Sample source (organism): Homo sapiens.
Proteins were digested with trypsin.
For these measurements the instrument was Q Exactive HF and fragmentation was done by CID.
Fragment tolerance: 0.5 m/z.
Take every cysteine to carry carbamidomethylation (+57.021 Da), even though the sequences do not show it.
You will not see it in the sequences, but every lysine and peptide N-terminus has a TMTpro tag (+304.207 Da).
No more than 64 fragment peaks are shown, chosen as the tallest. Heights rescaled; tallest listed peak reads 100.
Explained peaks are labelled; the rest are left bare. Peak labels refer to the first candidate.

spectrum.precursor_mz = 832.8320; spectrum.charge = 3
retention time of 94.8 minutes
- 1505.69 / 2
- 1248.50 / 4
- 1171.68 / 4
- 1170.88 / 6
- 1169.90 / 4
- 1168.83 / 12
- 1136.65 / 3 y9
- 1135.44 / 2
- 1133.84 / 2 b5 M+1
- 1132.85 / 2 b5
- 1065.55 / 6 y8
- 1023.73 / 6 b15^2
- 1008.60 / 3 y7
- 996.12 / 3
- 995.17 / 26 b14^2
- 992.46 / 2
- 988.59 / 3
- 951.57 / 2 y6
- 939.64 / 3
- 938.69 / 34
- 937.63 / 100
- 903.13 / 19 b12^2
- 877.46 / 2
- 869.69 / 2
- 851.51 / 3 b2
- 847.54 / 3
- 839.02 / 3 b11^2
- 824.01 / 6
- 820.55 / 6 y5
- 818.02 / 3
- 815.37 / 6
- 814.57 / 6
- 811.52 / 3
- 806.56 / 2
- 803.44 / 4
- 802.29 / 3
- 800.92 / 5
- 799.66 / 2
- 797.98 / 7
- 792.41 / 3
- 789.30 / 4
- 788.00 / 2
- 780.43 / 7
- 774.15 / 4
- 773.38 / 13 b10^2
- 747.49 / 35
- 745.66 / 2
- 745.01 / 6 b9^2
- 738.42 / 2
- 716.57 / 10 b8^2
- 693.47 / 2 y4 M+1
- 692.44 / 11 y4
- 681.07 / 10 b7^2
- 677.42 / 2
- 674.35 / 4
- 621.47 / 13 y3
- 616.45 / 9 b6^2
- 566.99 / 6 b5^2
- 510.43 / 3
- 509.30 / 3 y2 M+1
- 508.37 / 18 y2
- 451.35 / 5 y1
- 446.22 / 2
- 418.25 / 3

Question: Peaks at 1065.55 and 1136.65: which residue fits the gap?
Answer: The residue matching the gap of 71.10 is alanine (A), residue mass 71.04.

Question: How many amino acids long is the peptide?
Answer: 16 residues in total.

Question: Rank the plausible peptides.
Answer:
- NKPAIVEAGGMQALGK - 99%

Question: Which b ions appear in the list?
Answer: b2, b5, b6, b7, b8, b9, b10, b11, b12, b14 and b15.

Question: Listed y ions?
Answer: y1, y2, y3, y4, y5, y6, y7, y8 and y9.

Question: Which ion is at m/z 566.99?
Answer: At m/z 566.99: b5^2, corresponding to the first 5 residues (NKPAI), charge 2+.

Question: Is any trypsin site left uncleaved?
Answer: No missed sites.